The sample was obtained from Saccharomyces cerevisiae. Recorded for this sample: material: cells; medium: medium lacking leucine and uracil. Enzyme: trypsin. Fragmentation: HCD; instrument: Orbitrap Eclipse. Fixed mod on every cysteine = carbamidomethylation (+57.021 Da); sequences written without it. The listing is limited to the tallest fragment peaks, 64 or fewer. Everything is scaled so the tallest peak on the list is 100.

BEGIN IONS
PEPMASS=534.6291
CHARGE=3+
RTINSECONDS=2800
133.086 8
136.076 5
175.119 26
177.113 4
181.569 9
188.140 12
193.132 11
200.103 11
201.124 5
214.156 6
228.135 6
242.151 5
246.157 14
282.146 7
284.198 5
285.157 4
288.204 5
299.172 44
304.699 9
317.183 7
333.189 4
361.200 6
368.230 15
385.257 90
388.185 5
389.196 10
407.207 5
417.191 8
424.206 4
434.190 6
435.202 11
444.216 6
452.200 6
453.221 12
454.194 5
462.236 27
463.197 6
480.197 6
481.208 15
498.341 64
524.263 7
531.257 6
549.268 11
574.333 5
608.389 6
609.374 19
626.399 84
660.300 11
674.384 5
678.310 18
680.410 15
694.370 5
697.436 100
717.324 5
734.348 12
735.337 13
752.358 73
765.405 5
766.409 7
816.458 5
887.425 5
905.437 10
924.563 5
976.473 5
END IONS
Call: K[Acetyl]QYSEGK[Acetyl]AQLPLR (prob. 0.75) or [Acetyl]-KQYSEGK[Acetyl]AQLPLR (prob. 0.10)
Too few site-determining ions to place the modification firmly.
From protein: Bifunctional purine biosynthesis protein ADE16 (ADE16, P54113)
Species: Saccharomyces cerevisiae
Matched peaks, taking the likeliest candidate:
697.44,y6
385.26,y3
626.40,y5
498.34,y4
299.17,b2
462.24,b3
175.12,y1
609.37,y5-17
678.31,b5
368.23,y3-17
680.41,y6-17
735.34,b6
453.22,b7^2
660.30,b5-18
193.13,y3^2
200.10,internal AQ
549.27,b4
905.44,b7
282.15,b2-17
531.26,b4-18
228.14,internal GK[Acetyl]
214.16,internal K[Acetyl]A-28
288.20,y2
136.08,imm(Y)
242.15,internal K[Acetyl]A
924.56,y8
717.32,b6-18
887.43,b7-18
976.47,b8